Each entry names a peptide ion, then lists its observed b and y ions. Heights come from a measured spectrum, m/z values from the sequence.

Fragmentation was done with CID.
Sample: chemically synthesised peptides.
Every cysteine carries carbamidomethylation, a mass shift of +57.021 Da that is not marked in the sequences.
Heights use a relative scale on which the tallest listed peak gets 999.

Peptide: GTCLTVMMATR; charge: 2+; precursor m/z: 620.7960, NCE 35
175.12 [21] (y1)
276.17 [260] (y2)
305.15 [19] (y5++)
319.11 [101] (b3)
347.20 [286] (y3)
405.20 [15] (y7++)
432.19 [170] (b4)
461.75 [26] (y8++)
478.24 [433] (y4)
533.24 [214] (b5)
541.76 [508] (y9++)
592.29 [999] (y10++)
609.28 [667] (y5)
632.31 [155] (b6)
708.35 [408] (y6)
763.35 [200] (b7)
809.40 [541] (y7)
894.39 [220] (b8)
922.48 [196] (y8)
965.43 [278] (b9)
1066.47 [99] (b10)
1082.52 [67] (y9)
1183.56 [2] (y10)

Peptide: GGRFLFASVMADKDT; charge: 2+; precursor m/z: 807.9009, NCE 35
235.09 [1] (y2)
271.15 [7] (b3)
363.19 [28] (y3)
375.21 [8] (b7++)
390.18 [6] (y7++)
418.22 [10] (b4)
433.70 [5] (y8++)
468.26 [8] (b9++)
469.22 [12] (y9++)
478.21 [32] (y4)
531.30 [40] (b5)
549.25 [49] (y5)
569.30 [11] (b11++)
599.29 [14] (y11++)
626.81 [17] (b12++)
678.37 [84] (b6)
680.29 [53] (y6)
690.86 [102] (b13++)
748.37 [999] (b14++)
749.41 [300] (b7)
779.36 [83] (y7)
779.39 [83] (y14++)
836.44 [28] (b8)
866.39 [30] (y8)
935.51 [100] (b9)
937.43 [34] (y9)
1066.55 [105] (b10)
1084.50 [27] (y10)
1137.59 [83] (b11)
1197.58 [18] (y11)
1252.61 [116] (b12)
1344.65 [7] (y12)
1380.71 [3] (b13)
1495.74 [2] (b14)
1500.75 [1] (y13)
1557.77 [1] (y14)

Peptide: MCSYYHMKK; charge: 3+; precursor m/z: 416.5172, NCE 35
138.11 [1] (y2++)
147.11 [19] (y1)
272.16 [29] (y4++)
275.21 [48] (y2)
292.08 [113] (b2)
353.69 [14] (y5++)
379.11 [18] (b3)
406.25 [40] (y3)
421.65 [10] (b6++)
435.22 [26] (y6++)
478.74 [429] (y7++)
487.17 [24] (b7++)
542.17 [26] (b4)
543.31 [29] (y4)
551.22 [147] (b8++)
558.75 [999] (y8++)
705.24 [6] (b5)
706.37 [26] (y5)
842.30 [12] (b6)
869.43 [6] (y6)
956.47 [1] (y7)
973.34 [6] (b7)

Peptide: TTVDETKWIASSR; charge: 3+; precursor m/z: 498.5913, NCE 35
175.10 [36] (y3++)
175.12 [36] (y1)
203.10 [77] (b2)
210.61 [11] (y4++)
262.15 [10] (y2)
267.16 [36] (y5++)
302.17 [6] (b3)
349.18 [101] (y3)
360.20 [48] (y6++)
388.20 [18] (b7++)
417.20 [12] (b4)
420.22 [443] (y4)
424.24 [13] (y7++)
474.77 [69] (y8++)
481.23 [119] (b8++)
533.30 [78] (y5)
537.78 [176] (b9++)
539.29 [45] (y9++)
546.24 [11] (b5)
573.30 [56] (b10++)
596.80 [175] (y10++)
616.81 [5] (b11++)
646.34 [999] (y11++)
647.29 [146] (b6)
660.33 [20] (b12++)
696.86 [50] (y12++)
719.38 [36] (y6)
775.38 [51] (b7)
847.48 [1] (y7)
948.53 [2] (y8)
961.46 [97] (b8)
1074.55 [6] (b9)
1077.57 [1] (y9)

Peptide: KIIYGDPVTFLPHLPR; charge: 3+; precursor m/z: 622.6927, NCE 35
175.12 [39] (y1)
178.14 [2] (b3++)
193.13 [13] (y3++)
242.19 [194] (b2)
259.67 [5] (b4++)
261.66 [102] (y4++)
272.17 [257] (y2)
288.18 [142] (b5++)
310.19 [415] (y5++)
355.27 [162] (b3)
366.73 [24] (y6++)
385.26 [302] (y3)
394.22 [69] (b7++)
440.26 [120] (y7++)
490.79 [238] (y8++)
494.28 [128] (b9++)
518.33 [379] (b4)
522.31 [357] (y4)
540.32 [195] (y9++)
567.81 [155] (b10++)
575.36 [234] (b5)
588.85 [569] (y10++)
619.37 [98] (y5)
646.36 [771] (y11++)
674.87 [232] (y12++)
690.38 [401] (b6)
732.45 [330] (y6)
741.41 [226] (b13++)
756.40 [680] (y13++)
787.43 [235] (b7)
797.95 [351] (b14++)
812.95 [750] (y14++)
846.48 [122] (b15++)
869.49 [999] (y15++)
879.52 [195] (y7)
886.50 [251] (b8)
980.57 [210] (y8)
987.55 [168] (b9)
1079.64 [35] (y9)
1134.62 [249] (b10)
1176.69 [66] (y10)
1247.70 [158] (b11)
1344.76 [3] (b12)

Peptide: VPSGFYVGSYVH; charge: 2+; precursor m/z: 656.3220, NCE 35
197.13 [13] (b2)
255.15 [23] (y2)
284.16 [18] (b3)
341.18 [14] (b4)
412.70 [4] (y7++)
418.21 [25] (y3)
486.23 [3] (y8++)
488.25 [68] (b5)
505.24 [40] (y4)
514.75 [3] (y9++)
558.26 [9] (y10++)
562.26 [300] (y5)
606.79 [999] (y11++)
651.31 [7] (b6)
661.33 [112] (y6)
750.38 [103] (b7)
807.40 [27] (b8)
824.39 [296] (y7)
894.44 [14] (b9)
971.46 [62] (y8)
1028.48 [105] (y9)
1057.50 [95] (b10)
1115.52 [227] (y10)
1156.57 [203] (b11)
1212.57 [31] (y11)

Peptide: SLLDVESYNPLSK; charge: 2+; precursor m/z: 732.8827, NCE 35
234.14 [43] (y2)
314.21 [43] (b3)
347.23 [12] (y3)
404.71 [3] (y7++)
429.23 [139] (b4)
444.28 [365] (y4)
469.23 [4] (y8++)
518.77 [13] (y9++)
528.30 [274] (b5)
558.32 [615] (y5)
576.28 [17] (y10++)
632.82 [282] (y11++)
657.35 [285] (b6)
689.37 [36] (y12++)
721.39 [427] (y6)
744.38 [106] (b7)
808.42 [499] (y7)
907.44 [214] (b8)
937.46 [999] (y8)
1021.48 [269] (b9)
1036.53 [208] (y9)
1118.54 [15] (b10)
1151.56 [334] (y10)
1231.62 [149] (b11)
1264.64 [128] (y11)
1318.65 [78] (b12)

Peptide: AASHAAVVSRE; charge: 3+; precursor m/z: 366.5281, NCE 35
143.08 [73] (b2)
148.06 [76] (y1)
184.09 [7] (b4++)
196.10 [19] (y3++)
219.61 [25] (b5++)
245.63 [281] (y4++)
255.13 [91] (b6++)
295.17 [236] (y5++)
304.16 [35] (y2)
304.66 [363] (b7++)
330.69 [91] (y6++)
354.20 [436] (b8++)
391.19 [417] (y3)
397.71 [39] (b9++)
434.74 [49] (y8++)
438.21 [171] (b5)
478.25 [999] (y9++)
490.26 [514] (y4)
509.25 [155] (b6)
513.77 [107] (y10++)
589.33 [64] (y5)
608.32 [249] (b7)
707.38 [15] (b8)
731.40 [10] (y7)

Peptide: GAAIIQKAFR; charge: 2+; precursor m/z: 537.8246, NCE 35
175.12 [38] (y1)
200.10 [203] (b3)
313.19 [283] (b4)
322.19 [149] (y2)
325.19 [14] (y5++)
381.73 [175] (y6++)
393.22 [326] (y3)
426.27 [122] (b5)
438.28 [388] (y7++)
473.80 [529] (y8++)
509.31 [88] (y9++)
521.32 [365] (y4)
554.33 [46] (b6)
649.38 [760] (y5)
682.42 [29] (b7)
753.46 [99] (b8)
762.46 [999] (y6)
875.55 [121] (y7)
900.53 [85] (b9)
946.58 [50] (y8)

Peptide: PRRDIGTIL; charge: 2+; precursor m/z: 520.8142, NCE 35
245.19 [153] (y2)
254.16 [457] (b2)
263.15 [689] (b4++)
319.69 [110] (b5++)
346.23 [29] (y3)
348.20 [163] (b6++)
394.24 [140] (y7++)
398.72 [582] (b7++)
403.26 [52] (y4)
410.26 [179] (b3)
455.27 [999] (b8++)
472.29 [134] (y8++)
516.34 [1] (y5)
525.29 [121] (b4)
631.37 [9] (y6)
638.37 [31] (b5)
695.39 [27] (b6)
787.47 [157] (y7)
796.44 [30] (b7)
909.53 [37] (b8)
943.57 [2] (y8)